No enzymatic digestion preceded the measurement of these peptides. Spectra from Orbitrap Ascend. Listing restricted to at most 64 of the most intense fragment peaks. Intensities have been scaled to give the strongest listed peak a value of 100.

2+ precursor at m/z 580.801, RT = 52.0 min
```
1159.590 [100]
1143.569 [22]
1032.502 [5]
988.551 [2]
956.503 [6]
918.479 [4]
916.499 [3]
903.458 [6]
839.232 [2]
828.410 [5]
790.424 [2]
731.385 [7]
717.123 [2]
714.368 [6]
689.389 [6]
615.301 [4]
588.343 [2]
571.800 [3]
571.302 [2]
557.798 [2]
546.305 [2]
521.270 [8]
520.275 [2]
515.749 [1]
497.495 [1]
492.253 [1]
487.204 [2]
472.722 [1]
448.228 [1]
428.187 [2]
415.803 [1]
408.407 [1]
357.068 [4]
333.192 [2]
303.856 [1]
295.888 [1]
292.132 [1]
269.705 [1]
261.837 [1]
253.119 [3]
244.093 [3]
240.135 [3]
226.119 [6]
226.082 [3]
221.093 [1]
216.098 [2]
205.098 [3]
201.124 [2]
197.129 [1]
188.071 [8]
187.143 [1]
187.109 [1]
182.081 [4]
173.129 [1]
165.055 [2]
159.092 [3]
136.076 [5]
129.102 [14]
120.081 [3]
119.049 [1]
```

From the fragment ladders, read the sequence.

For precursor m/z 580.801 and charge 2+: neutral mass 1159.587 Da.

y ladder from the C-terminus, baseline water + proton = 19.018:
y1 205.098: +186.080 = W
y2 333.192: +128.094 = K
y4 546.305: +213.113 = a gap that may be G + R, or N + V (this step gives no order)
y(n) 903.458: +357.153 = an unresolved gap
y(n) 1032.502: +129.044 = E
Remaining mass between the last y ion and MH+: 128.09 = K

b series | from N-terminus | start H+ (1.007):
b(n) 615.301: +614.294 = an unresolved gap
b(n) 714.368: +99.067 = V
b(n) 828.410: +114.042 = N
b(n) 956.503: +128.093 = K
Between the last b ion and the whole peptide (MH+ - H2O): 186.08 = W

Partial sequence: KE{357.153}VNKW.

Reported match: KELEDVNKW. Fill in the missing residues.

357.153: LED, 357.154 by calculation
The peptide's calculated mass is 1159.587 Da.

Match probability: 0.99
Annotation: 159.092: W immonium, 205.098: y1+, 240.135: b2-H2O+, 333.192: y2+, 546.305: y4+, 571.800: precursor-H2O++, 615.301: b5+, 714.368: b6+, 828.410: b7+, 903.458: y7+, 956.503: b8+, 1032.502: y8+